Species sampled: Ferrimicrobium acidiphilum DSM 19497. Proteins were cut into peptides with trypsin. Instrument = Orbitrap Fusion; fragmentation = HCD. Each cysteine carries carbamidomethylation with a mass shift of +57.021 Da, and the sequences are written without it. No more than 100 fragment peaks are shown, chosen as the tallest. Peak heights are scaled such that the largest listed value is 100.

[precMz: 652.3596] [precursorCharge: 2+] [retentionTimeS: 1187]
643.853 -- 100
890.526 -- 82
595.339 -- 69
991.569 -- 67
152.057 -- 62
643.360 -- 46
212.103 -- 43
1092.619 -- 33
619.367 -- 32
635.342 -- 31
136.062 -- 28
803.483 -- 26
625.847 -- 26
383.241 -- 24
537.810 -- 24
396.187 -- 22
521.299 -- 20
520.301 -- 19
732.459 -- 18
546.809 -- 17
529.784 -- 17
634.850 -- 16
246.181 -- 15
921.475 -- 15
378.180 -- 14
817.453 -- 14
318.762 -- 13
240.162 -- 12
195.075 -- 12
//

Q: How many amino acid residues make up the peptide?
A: 12 residues long.

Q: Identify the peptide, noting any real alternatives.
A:
1) NPTTSAIVHHVK (99%)

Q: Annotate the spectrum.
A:
b2-NH3 195.075
b2 212.103
y2 246.181
y3 383.241
b4-H2O 396.187
y4 520.301
y10-H2O 2+ 537.810
y10 2+ 546.809
y11 2+ 595.339
y5 619.367
parent-H2O 2+ 643.360
parent-NH3 2+ 643.853
y6 732.459
y7 803.483
y8 890.526
b9 921.475
y9 991.569
y10 1092.619

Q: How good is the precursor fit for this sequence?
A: The calculated m/z comes out at 652.3595, for an error of +0.2 ppm.

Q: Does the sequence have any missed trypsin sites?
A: There are none.

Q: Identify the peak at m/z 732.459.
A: m/z 732.459 is labelled y6, which refers to the last 6 residues (IVHHVK), charge 1+.

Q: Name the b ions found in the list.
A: b2 and b9.